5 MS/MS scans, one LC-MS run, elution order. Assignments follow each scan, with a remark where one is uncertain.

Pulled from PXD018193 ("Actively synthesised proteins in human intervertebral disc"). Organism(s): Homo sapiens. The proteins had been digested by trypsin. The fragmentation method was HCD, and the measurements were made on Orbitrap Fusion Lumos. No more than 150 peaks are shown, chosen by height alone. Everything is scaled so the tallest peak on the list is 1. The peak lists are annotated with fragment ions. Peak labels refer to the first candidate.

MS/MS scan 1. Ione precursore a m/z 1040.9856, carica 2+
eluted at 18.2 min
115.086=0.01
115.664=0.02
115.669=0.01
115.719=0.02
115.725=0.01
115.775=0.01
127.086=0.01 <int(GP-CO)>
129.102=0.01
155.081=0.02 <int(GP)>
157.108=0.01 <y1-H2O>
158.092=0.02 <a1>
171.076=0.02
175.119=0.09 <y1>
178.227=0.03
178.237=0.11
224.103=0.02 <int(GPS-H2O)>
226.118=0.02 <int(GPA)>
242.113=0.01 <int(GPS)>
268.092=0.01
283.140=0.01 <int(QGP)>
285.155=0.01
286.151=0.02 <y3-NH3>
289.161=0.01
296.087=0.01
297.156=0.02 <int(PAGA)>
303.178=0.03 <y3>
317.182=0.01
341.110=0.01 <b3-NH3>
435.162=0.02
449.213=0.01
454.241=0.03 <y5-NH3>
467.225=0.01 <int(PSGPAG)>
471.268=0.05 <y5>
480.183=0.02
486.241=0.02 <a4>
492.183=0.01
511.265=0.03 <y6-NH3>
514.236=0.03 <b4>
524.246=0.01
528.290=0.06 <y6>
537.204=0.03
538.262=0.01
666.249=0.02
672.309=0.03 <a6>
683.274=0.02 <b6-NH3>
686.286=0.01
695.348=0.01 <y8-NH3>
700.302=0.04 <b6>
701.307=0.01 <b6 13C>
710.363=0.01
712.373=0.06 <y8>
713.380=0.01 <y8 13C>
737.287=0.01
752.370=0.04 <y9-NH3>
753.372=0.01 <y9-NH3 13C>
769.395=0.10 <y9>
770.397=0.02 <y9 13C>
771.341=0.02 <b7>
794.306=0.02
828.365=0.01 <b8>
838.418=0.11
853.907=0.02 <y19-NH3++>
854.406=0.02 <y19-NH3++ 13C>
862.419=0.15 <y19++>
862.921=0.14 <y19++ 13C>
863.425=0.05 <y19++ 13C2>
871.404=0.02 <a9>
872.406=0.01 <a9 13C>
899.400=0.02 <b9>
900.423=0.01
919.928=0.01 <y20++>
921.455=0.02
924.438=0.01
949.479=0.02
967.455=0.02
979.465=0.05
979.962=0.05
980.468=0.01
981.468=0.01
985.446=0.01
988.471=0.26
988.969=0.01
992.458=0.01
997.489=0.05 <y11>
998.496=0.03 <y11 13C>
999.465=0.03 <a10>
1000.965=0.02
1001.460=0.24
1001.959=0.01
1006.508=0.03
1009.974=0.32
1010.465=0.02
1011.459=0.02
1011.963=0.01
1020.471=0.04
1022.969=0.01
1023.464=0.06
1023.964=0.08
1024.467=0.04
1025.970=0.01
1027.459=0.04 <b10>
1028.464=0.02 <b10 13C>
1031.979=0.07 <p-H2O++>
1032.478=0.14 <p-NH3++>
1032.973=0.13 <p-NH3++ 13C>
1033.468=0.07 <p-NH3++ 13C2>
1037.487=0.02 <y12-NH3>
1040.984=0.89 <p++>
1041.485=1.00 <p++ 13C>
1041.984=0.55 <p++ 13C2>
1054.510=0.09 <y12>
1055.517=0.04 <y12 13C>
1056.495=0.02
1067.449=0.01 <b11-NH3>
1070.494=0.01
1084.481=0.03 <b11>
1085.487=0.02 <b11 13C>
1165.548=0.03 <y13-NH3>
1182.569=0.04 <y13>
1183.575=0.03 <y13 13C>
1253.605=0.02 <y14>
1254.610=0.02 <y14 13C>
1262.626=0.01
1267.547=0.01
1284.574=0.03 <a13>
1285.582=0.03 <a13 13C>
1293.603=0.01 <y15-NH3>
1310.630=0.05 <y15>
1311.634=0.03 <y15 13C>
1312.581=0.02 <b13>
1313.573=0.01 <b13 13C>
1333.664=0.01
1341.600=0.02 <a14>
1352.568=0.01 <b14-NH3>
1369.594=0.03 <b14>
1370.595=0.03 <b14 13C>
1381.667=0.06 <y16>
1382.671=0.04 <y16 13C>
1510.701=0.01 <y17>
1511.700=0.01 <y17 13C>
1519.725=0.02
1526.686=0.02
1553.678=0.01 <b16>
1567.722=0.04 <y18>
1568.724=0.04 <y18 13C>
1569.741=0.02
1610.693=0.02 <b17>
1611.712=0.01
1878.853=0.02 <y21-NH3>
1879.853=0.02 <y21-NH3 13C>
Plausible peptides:
1. [Carbamidomethyl]-QGDRGEAGAQGPMGPSGPAGAR [uncertain, 55%]
2. QGD[Carbamidomethyl]RGEAGAQGPMGPSGPAGAR [outside chance, 5%]
3. anything else [uncertain, 40%]
The doubt is over which residue is modified.

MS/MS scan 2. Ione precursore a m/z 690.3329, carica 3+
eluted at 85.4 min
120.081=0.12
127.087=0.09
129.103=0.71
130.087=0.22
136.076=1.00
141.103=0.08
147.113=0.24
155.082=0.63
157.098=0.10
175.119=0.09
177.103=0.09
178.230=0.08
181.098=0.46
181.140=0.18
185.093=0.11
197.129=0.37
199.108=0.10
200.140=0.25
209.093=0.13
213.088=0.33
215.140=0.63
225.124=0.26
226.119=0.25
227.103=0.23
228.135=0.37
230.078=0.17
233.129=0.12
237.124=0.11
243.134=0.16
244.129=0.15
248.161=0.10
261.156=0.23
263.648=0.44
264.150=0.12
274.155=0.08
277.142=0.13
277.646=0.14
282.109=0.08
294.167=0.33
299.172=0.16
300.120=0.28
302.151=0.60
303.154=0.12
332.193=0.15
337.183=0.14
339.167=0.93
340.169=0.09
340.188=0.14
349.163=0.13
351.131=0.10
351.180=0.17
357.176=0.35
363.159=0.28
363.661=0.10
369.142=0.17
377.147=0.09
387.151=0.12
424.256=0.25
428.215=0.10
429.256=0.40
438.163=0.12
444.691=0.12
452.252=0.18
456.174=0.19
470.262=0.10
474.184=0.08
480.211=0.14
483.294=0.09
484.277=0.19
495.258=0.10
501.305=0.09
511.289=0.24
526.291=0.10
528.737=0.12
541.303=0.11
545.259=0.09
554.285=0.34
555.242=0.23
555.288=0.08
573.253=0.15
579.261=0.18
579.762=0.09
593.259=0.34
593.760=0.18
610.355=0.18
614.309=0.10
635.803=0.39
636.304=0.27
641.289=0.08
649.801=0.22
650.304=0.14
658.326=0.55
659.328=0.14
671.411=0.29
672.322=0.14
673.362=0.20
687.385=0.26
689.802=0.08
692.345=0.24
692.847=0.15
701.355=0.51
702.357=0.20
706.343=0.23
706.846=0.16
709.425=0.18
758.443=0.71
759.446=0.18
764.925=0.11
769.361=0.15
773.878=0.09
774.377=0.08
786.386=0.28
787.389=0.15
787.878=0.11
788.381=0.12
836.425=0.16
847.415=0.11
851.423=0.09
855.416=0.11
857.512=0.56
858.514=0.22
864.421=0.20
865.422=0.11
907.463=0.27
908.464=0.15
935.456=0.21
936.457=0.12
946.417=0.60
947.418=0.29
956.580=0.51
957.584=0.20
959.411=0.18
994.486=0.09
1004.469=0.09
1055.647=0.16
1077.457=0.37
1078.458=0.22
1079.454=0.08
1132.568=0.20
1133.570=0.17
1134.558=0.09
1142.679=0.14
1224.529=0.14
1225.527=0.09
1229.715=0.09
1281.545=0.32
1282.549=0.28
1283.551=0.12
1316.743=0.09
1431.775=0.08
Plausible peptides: no confident match

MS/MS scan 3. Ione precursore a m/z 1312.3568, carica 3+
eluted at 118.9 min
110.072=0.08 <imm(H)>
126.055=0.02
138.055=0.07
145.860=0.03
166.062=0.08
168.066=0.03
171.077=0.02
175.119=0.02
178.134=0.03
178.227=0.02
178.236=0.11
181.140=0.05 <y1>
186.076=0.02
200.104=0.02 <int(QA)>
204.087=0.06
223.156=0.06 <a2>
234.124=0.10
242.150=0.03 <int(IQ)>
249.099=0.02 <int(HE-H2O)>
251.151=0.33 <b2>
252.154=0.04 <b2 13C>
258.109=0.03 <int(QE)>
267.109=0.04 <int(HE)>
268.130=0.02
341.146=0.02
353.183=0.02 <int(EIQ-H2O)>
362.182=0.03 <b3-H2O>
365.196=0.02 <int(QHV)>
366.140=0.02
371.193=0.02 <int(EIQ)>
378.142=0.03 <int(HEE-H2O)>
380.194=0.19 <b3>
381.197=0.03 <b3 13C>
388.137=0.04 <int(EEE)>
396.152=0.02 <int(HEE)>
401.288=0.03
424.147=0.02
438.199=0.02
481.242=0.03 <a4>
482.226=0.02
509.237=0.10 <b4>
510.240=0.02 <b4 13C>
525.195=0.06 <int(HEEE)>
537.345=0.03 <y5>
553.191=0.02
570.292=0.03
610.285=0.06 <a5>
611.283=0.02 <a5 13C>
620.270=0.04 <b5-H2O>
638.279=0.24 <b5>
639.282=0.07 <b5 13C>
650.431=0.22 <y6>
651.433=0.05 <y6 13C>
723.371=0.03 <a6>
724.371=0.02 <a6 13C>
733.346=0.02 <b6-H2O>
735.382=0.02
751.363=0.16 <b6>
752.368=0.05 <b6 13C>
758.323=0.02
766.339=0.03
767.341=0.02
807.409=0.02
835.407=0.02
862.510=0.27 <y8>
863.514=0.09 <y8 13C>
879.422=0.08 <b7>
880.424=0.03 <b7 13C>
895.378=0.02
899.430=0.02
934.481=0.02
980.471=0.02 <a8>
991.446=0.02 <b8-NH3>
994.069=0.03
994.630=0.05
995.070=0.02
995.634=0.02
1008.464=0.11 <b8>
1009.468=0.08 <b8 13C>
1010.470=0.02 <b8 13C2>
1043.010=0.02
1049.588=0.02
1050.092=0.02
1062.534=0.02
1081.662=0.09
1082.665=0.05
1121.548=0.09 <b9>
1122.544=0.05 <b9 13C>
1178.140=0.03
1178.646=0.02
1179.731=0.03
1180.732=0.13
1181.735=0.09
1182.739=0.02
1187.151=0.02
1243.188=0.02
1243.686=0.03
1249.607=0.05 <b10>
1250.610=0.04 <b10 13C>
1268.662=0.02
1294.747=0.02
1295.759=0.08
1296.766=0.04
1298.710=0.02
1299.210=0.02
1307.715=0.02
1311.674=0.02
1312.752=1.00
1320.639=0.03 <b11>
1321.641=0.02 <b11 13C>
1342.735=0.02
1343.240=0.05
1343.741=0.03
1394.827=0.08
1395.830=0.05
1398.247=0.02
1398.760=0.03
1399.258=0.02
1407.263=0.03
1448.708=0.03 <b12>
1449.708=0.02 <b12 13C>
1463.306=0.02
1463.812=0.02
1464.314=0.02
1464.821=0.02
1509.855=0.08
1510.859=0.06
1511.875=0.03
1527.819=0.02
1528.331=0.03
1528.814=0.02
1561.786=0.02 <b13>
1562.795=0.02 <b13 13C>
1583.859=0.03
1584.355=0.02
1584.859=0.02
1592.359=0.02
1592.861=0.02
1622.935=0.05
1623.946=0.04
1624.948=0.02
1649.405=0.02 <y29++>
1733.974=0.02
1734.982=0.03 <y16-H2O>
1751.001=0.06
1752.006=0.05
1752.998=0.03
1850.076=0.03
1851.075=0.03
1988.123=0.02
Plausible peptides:
1. LHEEEIQELQAQIQEQHVQIDVDVSK[Label:13C(6)]PDLTAALR[Label:13C(6)] [probable, 90%]
Calculated monoisotopic mass: 3934.0475 Da
Explained intensity: 46%

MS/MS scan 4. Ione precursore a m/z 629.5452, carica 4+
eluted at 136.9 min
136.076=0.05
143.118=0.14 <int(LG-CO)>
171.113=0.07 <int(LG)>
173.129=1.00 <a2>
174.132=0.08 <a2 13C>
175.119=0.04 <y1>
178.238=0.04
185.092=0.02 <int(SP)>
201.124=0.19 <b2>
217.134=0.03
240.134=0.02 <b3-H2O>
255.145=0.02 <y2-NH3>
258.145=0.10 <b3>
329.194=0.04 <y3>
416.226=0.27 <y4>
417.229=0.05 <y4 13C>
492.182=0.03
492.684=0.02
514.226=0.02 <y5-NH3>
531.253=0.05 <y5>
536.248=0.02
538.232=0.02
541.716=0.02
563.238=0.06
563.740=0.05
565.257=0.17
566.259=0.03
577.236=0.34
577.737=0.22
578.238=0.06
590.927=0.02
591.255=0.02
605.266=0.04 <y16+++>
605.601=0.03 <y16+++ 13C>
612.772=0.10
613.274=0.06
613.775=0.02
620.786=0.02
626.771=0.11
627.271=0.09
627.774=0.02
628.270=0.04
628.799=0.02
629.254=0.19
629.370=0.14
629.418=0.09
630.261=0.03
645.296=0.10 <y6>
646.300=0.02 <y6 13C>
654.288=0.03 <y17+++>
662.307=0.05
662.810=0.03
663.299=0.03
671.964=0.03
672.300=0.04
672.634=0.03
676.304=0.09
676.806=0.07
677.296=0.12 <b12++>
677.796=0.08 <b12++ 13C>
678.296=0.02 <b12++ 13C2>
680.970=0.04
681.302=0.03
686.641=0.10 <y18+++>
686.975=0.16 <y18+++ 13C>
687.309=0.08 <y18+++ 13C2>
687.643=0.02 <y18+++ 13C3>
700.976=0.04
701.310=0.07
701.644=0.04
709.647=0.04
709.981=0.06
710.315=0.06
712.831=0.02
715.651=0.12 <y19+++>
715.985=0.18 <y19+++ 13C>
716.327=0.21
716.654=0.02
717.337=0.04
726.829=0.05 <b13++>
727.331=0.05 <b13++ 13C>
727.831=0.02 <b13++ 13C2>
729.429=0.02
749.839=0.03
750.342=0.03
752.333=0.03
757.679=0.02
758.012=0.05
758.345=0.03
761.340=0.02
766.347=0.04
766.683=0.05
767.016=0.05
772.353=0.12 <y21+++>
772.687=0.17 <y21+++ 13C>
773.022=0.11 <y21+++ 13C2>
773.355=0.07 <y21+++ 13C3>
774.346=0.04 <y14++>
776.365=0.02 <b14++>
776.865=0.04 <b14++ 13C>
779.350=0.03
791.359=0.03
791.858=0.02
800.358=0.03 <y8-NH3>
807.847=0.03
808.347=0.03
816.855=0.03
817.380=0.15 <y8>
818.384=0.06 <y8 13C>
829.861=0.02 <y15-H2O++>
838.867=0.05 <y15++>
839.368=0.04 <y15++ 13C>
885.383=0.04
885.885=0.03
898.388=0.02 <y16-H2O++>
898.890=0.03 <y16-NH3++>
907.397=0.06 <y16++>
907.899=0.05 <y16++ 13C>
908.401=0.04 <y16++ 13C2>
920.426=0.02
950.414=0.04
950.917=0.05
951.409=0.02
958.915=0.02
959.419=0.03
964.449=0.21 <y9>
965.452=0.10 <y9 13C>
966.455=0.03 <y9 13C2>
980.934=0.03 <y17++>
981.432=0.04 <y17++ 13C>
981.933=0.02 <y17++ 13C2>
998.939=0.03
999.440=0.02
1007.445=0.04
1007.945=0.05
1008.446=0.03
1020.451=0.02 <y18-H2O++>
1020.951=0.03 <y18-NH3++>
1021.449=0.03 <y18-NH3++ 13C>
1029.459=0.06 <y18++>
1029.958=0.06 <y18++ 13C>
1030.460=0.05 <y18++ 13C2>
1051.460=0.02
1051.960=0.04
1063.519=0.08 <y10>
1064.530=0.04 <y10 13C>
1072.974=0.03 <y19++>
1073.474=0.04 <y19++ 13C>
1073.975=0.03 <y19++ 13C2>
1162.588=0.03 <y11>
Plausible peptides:
1. SLGISPFHEFAEVVFTANDSGPR with a calcium ion in place of two protons (+37.947 Da) (unlocalised) [probable, 90%]

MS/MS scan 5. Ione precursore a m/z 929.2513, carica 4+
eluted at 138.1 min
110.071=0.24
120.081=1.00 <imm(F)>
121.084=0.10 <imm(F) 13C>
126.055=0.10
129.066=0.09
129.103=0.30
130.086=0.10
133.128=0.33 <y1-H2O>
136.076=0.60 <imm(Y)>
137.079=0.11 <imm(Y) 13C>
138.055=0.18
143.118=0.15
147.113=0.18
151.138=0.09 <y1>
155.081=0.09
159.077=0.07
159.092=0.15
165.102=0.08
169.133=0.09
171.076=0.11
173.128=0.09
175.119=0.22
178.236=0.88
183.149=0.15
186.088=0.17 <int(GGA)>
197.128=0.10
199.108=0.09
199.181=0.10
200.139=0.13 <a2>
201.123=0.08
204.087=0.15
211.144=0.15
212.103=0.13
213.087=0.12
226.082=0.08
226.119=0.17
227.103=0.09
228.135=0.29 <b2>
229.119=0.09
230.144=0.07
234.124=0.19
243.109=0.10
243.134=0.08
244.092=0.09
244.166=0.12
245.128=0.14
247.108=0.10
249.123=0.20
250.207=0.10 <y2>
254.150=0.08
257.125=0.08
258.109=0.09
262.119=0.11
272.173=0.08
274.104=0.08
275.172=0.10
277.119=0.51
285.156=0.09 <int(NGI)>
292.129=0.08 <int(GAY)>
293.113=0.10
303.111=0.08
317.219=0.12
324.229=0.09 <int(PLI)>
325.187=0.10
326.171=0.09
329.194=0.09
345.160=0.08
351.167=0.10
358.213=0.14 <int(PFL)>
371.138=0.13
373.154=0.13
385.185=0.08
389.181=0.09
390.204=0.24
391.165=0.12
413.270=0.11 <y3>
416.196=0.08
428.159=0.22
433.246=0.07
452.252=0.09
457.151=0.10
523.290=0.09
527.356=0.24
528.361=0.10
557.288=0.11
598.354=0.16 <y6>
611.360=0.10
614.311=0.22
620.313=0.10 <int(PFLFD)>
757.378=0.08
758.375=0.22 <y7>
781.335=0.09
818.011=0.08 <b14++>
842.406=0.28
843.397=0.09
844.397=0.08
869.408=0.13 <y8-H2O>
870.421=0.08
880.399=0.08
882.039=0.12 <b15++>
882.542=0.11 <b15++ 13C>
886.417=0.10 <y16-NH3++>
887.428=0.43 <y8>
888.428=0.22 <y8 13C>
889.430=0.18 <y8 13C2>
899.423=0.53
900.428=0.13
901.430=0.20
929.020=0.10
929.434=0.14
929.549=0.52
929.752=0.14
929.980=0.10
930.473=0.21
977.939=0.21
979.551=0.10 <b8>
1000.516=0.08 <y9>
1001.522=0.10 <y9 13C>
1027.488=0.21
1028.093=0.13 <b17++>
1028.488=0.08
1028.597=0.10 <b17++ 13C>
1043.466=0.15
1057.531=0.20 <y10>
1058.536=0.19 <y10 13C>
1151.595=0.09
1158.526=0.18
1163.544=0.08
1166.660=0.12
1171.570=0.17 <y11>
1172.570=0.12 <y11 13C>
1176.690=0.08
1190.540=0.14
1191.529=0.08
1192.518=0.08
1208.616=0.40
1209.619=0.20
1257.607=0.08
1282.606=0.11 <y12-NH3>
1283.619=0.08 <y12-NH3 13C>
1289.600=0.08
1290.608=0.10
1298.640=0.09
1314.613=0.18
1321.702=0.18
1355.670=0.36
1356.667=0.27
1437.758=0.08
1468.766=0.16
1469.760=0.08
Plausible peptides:
1. LNK[Label:2H(4)]PFLFDTK[Label:2H(4)]PLIVQYEVNFQNGIEC[Carbamidomethyl]GGAYVK[Label:2H(4)] [probable, 90%]
Calculated monoisotopic mass: 3712.9717 Da
Explained intensity: 29%